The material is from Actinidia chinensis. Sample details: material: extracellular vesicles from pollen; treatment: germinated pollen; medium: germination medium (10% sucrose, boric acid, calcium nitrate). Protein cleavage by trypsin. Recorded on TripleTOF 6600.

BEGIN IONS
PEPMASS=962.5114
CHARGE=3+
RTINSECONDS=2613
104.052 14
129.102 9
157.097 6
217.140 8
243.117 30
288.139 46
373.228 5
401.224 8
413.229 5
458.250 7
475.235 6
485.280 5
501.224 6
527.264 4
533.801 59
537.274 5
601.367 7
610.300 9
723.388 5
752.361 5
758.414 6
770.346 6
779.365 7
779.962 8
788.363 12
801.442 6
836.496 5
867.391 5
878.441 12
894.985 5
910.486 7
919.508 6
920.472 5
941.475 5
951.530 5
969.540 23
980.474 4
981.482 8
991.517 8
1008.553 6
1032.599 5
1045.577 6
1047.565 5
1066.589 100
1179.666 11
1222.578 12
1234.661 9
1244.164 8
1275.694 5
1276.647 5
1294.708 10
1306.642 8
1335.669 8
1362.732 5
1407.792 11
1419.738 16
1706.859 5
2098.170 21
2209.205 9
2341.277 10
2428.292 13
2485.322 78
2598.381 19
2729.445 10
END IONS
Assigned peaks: 601.367 -> y6; 801.442 -> y8; 969.540 -> y10; 485.280 -> y10(2+); 1066.589 -> y11; 533.801 -> y11(2+); 1179.666 -> y12; 1294.708 -> y13; 1407.792 -> y14; 894.985 -> y17(2+); 951.530 -> y18(2+); 2098.170 -> y20; 2341.277 -> y22; 2428.292 -> y23; 2485.322 -> y24; 2598.381 -> y25; 2729.445 -> y26; 157.097 -> b2; 288.139 -> b3; 401.224 -> b4; 458.250 -> b5; 788.363 -> b8; 1706.859 -> b16; 910.486 -> b17(2+); 2209.205 -> y21-NH3; 1234.661 -> y24-NH3(2+); 527.264 -> b6-H2O; 770.346 -> b8-H2O; 867.391 -> b9-H2O; 129.102 -> a2; 373.228 -> a4; 104.052 -> imm. M
Likeliest peptide: GVMLGSDQPVILHMLDIPPAAEALNGVK 0.99
Modified residues: none; Formula: C128H213N33O38S2; Calculated mass: 2884.5191 Da; Backbone bonds with an ion: 15 of 27; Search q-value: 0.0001; Protein match: Malate dehydrogenase (CEY00_Acc02077, A0A2R6PW68); Protein positions: 28-55; Taxon: Actinidia chinensis; Precursor neutral mass: 2884.512 Da; Order taken from the database: G1-V2, D7-Q8, P9-V10, L12-M14, P19-A20, A21-E22, A23-K28